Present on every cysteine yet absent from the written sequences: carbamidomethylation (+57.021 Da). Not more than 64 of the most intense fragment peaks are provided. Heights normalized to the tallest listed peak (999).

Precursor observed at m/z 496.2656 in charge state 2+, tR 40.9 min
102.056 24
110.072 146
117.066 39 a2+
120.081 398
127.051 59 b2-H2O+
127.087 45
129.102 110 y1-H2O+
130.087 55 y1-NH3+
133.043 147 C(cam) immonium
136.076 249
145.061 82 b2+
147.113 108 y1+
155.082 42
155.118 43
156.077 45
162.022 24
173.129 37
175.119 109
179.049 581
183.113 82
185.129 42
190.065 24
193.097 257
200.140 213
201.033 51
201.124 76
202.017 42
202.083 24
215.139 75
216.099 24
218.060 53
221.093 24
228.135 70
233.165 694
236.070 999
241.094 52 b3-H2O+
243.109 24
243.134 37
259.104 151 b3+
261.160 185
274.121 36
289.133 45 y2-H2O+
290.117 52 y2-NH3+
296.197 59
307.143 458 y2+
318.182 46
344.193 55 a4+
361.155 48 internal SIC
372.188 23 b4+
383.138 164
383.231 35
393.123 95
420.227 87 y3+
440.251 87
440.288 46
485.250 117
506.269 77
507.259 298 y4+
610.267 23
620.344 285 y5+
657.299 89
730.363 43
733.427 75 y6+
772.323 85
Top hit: GSNLLSICK
ID confidence: high
PTMs: only the fixed ones
Theoretical neutral mass: 990.5168 Da
Mass error: -0.2 ppm
Share of listed intensity explained: 28%
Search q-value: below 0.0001
Precursor neutral mass: 990.517 Da
Specificity: one end was not made by the enzyme

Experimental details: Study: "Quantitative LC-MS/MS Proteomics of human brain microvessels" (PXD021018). This one is from Homo sapiens. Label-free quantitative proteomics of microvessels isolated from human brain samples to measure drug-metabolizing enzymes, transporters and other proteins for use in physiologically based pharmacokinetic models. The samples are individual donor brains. Sample details: material: brain microvessels; extract: tryptic peptides (FASP). The proteins underwent trypsin digestion. How were the spectra acquired? On Q Exactive HF, using HCD.